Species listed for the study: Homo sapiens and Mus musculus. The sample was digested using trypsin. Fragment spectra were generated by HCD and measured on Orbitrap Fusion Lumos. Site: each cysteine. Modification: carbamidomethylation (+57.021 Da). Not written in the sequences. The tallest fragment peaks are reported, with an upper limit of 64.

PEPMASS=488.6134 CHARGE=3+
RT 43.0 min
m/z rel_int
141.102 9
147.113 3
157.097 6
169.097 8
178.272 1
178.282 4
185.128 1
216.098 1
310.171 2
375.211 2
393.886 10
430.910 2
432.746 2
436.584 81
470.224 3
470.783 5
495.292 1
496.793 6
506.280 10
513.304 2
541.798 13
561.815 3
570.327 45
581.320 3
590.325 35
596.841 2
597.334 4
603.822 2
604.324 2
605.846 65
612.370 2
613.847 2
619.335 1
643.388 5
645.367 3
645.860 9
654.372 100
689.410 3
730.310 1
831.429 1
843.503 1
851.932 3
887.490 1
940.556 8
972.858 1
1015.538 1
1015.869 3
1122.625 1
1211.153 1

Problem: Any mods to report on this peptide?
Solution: No.

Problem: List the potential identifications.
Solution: GVPAFFRWLSRK (confidence 99%)

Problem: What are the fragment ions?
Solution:
- y10²⁺, 654.372
- y10³⁺, 436.584
- y9²⁺, 605.846
- y8²⁺, 570.327
- internal-PA-CO, 141.102
- y10-NH3²⁺, 645.860
- internal-PA, 169.097
- b2, 157.097
- y7²⁺, 496.793
- y9-NH3²⁺, 597.334
- y8-NH3²⁺, 561.815
- y1, 147.113
- y10-H2O²⁺, 645.367
- y5, 689.410
- y9-H2O²⁺, 596.841
- y8-NH3, 1122.625
- internal-PAFFR, 619.335